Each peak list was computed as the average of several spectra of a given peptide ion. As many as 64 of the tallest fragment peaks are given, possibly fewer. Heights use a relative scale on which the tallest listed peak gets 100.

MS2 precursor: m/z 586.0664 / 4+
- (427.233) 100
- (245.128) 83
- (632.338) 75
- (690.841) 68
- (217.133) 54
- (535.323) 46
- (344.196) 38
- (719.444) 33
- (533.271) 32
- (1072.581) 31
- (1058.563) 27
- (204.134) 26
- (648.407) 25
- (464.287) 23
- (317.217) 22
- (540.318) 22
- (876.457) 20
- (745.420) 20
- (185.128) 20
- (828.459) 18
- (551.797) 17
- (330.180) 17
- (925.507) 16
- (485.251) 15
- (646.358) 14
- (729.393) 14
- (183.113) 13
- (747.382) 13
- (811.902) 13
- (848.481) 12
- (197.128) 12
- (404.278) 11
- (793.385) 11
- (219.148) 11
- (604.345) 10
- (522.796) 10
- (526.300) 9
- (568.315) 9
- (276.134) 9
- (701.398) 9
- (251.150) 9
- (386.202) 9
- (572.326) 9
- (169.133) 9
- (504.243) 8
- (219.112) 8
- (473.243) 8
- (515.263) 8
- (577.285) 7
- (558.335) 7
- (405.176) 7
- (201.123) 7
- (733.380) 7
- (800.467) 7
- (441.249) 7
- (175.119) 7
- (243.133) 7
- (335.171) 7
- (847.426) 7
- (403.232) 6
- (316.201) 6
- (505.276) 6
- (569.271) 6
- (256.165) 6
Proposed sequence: LADKKGQVFDYDLEALAFIGK [confident, 99%]
Modified residues: none; Elemental formula: C109H169N25O32; Calculated monoisotopic mass: 2340.2365 Da; Matched intensity: 28%; Bond coverage: 10 of 20; Protein: 2-isopropylmalate synthase (leuA, P09151); Protein's organism: Escherichia coli; Residues whose order the peaks leave open: L1-A2, D3-D10, Y11-D12, G20-K21
Peak assignments: 204.134 y2 +GK, 317.217 y3 +I, 464.287 y4 +F, 535.323 y5 +A, 648.407 y6 +L, 719.444 y7 +A, 848.481 y8 +E, 185.128 b2 +LA, 551.797 b10^2, 690.841 b12^2 +YD, 747.382 b13^2 +L, 811.902 b14^2 +E, 847.426 b15^2 +A, 256.165 int ALA, 403.232 int ALAF

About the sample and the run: The biological source of the sample is Escherichia coli. The method of fragmentation was HCD.